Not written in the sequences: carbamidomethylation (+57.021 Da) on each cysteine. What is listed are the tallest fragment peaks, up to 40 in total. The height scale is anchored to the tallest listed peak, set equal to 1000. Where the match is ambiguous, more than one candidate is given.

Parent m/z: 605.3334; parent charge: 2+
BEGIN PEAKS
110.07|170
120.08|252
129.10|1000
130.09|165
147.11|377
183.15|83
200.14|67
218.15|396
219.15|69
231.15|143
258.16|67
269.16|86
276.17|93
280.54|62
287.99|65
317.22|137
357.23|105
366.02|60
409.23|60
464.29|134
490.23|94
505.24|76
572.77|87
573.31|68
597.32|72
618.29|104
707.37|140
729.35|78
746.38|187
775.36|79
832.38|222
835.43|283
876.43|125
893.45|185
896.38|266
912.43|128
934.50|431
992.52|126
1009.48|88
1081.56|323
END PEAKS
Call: KFVQNEFVAK
Est. probability: 99%
Mods: none
Monoisotopic mass: 1208.6554 Da
Precursor error: -2.6 ppm
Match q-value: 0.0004
Organism: Flavobacterium johnsoniae
Precursor neutral mass: 1208.652 Da
Order not fixed by the main ion series: N5-E6
Peak identities:
m/z 147.11: y1
m/z 218.15: y2
m/z 317.22: y3
m/z 464.29: y4
m/z 707.37: y6
m/z 835.43: y7
m/z 934.50: y8
m/z 1081.56: y9
m/z 276.17: b2
m/z 746.38: b6
m/z 893.45: b7
m/z 992.52: b8
m/z 129.10: y1-H2O
m/z 130.09: y1-NH3
m/z 200.14: y2-H2O
m/z 258.16: b2-H2O
m/z 357.23: b3-H2O
m/z 729.35: b6-NH3
m/z 876.43: b7-NH3
m/z 490.23: internal-NEFV
m/z 120.08: imm F

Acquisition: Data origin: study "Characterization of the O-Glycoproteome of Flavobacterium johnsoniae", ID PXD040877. Species of origin: Flavobacterium johnsoniae UW101. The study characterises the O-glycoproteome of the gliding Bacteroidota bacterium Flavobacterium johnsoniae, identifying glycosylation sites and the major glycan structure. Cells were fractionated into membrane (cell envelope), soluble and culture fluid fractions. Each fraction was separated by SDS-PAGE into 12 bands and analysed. Conditions of this sample: strain: UW101; extract: SDS-PAGE gel bands, trypsin digest. The peptides result from digestion with trypsin. The experiment used Orbitrap Fusion Lumos as its mass spectrometer.